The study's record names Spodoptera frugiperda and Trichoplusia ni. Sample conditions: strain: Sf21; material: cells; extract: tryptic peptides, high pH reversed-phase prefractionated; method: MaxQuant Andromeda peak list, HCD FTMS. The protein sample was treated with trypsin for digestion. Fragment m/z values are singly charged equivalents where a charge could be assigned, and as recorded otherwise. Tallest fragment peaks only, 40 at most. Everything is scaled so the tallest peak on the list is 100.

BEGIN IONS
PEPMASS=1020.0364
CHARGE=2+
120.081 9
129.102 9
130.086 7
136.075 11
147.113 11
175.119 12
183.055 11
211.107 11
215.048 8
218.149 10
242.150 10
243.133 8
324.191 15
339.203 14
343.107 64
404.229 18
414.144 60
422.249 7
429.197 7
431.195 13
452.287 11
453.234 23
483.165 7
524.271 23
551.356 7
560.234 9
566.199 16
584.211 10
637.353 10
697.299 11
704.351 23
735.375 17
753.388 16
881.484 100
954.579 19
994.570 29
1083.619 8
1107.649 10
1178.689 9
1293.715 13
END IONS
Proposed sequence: C(+39.99)AQASTLQLEPLQLVWAK
Chance of being right: 0.40
Measured neutral mass: 2038.058 Da
Matched peaks:
  147.113 y1+
  218.149 y2+
  404.229 y3+
  954.579 y8+
  1083.619 y9+
  215.048 b2+
  343.107 b3+
  414.144 b4+
  129.102 y1-H2O+
  130.086 y1-NH3+
  1178.689 y10-H2O+
  483.165 b5-H2O+
  584.211 b6-H2O+
  697.299 b7-H2O+
  339.203 int. PLQ
  452.287 int. PLQL
  551.356 int. PLQLV